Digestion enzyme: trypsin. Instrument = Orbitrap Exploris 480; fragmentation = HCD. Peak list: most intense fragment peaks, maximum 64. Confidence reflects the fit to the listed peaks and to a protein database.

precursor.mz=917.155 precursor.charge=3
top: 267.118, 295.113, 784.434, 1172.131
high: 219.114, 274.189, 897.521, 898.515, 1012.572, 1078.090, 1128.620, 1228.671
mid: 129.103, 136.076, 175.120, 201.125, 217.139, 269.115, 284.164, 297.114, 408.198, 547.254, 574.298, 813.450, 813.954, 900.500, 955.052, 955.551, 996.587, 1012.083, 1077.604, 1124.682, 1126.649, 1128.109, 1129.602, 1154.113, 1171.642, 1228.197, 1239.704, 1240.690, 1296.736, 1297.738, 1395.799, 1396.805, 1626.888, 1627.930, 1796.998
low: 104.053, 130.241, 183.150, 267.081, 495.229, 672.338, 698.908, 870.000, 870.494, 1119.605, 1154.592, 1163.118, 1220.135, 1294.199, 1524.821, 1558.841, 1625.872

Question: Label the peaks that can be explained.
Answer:
- 267.118: a2
- 295.113: b2
- 784.434: y7
- 898.515: y17 2+
- 274.189: y2
- 897.521: y8
- 136.076: Imm-Y
- 955.551: y18 2+ M+1
- 1297.738: y12 M+1
- 1171.642: y22 2+
- 1296.736: y12
- 1077.604: y20 2+
- 813.954: y15 2+ M+1
- 996.587: y9
- 408.198: b3
- 1128.109: y21 2+
- 1124.682: y10
- 813.450: y15 2+
- 1396.805: y13 M+1
- 955.052: y18 2+
- 201.125: internal IS
- 574.298: y5
- 175.120: y1
- 1239.704: y11
- 1626.888: y15 M+1
- 1395.799: y13
- 495.229: b4
- 1163.118: y22-NH3 2+
- 1119.605: y21-NH3 2+
- 104.053: Imm-M
- 870.000: y16 2+
- 1625.872: y15

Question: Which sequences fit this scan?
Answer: {"YMISTMNLGLTEVGDKVLPLGQDVR": 0.99}